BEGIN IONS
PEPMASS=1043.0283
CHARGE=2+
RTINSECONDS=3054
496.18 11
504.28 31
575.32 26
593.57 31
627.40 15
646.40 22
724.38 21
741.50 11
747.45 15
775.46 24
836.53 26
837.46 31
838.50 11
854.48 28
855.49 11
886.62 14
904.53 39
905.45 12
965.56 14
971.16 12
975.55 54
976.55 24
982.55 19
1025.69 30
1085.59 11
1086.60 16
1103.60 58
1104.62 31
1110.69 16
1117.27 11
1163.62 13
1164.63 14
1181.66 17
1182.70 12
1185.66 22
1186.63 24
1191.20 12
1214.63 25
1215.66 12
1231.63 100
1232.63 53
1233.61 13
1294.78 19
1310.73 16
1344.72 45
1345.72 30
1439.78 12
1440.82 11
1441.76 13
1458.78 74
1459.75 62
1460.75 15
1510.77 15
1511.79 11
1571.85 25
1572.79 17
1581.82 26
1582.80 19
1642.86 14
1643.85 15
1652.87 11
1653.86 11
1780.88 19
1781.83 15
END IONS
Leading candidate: EALEALNLQQAEEAAAQSAK, probability 99%
Modified residues: none
Monoisotopic mass: 2084.0386 Da
Mass error: +1.7 ppm
Share of listed intensity explained: 86%
Protein match: Splicing factor 3A subunit 1 (CHLRE_06g307450v5, A0A2K3DRF1)
Residues: 329-348
Taxon: Chlamydomonas reinhardtii
Assigned peaks: 504.28 -> y5; 575.32 -> y6 +A; 646.40 -> y7 +A; 775.46 -> y8 +E; 904.53 -> y9 +E; 975.55 -> y10 +A; 1103.60 -> y11 +Q; 1231.63 -> y12 +Q; 1344.72 -> y13 +L; 1458.78 -> y14 +N; 1571.85 -> y15 +L; 1642.86 -> y16 +A; 886.62 -> y17^2 +E; 627.40 -> b6; 741.50 -> b7 +N; 854.48 -> b8 +L; 982.55 -> b9 +Q; 1110.69 -> b10 +Q; 1181.66 -> b11 +A; 1310.73 -> b12 +E; 1439.78 -> b13 +E; 1510.77 -> b14 +A; 1581.82 -> b15 +A; 1652.87 -> b16 +A; 1780.88 -> b17 +Q; 1085.59 -> y11-H2O; 1086.60 -> y11-NH3; 1214.63 -> y12-NH3; 1441.76 -> y14-NH3; 724.38 -> b7-NH3; 836.53 -> b8-H2O; 837.46 -> b8-NH3; 965.56 -> b9-NH3; 1163.62 -> b11-H2O; 1164.63 -> b11-NH3; 838.50 -> b8-NH3 iso1; 855.49 -> b8 iso1; 905.45 -> y9 iso1; 976.55 -> y10 iso1; 1104.62 -> y11 iso1; 1182.70 -> b11 iso1; 1215.66 -> y12-NH3 iso1; 1232.63 -> y12 iso1; 1345.72 -> y13 iso1; 1440.82 -> b13 iso1; 1459.75 -> y14 iso1; 1511.79 -> b14 iso1; 1572.79 -> y15 iso1; 1582.80 -> b15 iso1; 1643.85 -> y16 iso1; 1653.86 -> b16 iso1; 1781.83 -> b17 iso1

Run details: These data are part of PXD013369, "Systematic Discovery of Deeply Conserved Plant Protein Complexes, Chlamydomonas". Sample source (organism): Chlamydomonas reinhardtii. The sample: run type: fraction series; material: whole cells; fraction: 50. For digestion, trypsin was used. Fragmented using CID. MS2 resolution: low (0.5 m/z tolerance).